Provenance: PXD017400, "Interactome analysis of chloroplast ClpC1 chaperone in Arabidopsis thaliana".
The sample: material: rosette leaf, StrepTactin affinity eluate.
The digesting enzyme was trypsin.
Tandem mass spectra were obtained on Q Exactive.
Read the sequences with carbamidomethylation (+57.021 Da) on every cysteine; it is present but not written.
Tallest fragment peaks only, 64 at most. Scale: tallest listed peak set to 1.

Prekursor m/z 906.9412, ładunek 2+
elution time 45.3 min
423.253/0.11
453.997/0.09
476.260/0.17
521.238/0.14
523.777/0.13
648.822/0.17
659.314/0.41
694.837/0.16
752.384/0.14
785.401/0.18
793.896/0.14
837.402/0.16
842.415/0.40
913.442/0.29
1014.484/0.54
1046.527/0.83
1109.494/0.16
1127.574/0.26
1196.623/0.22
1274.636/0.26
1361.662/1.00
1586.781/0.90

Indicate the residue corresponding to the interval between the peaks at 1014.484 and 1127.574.
Gap of 113.090 observed, consistent with residue mass 113.084 for leucine or isoleucine (L/I).

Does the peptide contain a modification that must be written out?
Modifications to report: none.

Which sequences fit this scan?
EPPQSFLTTMEEYIK
Confidence: very high, 99%

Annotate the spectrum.
423.25,y3+
913.44,y7+
1014.48,y8+
1127.57,y9+
1274.64,y10+
1361.66,y11+
1586.78,y13+
793.90,y13++
842.42,y14++
521.24,b5-H2O+